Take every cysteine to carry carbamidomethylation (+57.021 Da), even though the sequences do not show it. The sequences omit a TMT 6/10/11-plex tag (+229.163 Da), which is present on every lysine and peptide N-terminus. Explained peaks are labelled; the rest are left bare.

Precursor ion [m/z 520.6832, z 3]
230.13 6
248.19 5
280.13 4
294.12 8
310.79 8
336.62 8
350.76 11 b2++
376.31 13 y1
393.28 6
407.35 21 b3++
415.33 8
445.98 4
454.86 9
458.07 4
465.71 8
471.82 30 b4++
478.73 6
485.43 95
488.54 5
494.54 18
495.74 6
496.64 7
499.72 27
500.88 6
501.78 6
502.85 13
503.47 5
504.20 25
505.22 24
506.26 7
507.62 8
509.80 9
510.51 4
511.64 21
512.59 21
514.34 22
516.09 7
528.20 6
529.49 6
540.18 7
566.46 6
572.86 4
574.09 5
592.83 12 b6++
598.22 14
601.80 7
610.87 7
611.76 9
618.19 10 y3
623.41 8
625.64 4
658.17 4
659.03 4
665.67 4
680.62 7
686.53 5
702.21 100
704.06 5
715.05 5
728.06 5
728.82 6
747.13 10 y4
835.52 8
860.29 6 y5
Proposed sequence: KIIELEK
How sure: 50%
Other candidates: KLLELEK (50%)

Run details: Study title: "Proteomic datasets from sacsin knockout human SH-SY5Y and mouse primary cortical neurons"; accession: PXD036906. Biological source: Mus musculus. Digested with trypsin. Fragmentation was carried out by CID. Fragment m/z values are accurate only to about 0.5.